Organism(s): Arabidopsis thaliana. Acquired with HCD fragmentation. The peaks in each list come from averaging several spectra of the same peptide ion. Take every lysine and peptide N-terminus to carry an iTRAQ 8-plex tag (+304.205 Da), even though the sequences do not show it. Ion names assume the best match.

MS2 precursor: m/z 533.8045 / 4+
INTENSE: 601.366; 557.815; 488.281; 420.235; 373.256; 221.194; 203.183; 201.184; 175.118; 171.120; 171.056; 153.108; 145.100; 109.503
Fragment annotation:
| m/z | ion |
|---|---|
| 175.118 | y1 |
| 373.256 | y3 |
| 420.235 | b1 |
| 488.281 | y4 |
| 557.815 | b4++ |
| 601.366 | y5 |
Sequences that fit:
- DFKDFAQAIDVVR, 99%
Monoisotopic mass: 2131.1887 Da; Bonds covered: 6 of 12; Protein's organism: Arabidopsis thaliana; Residues whose order the peaks leave open: F2-D4, F5-A8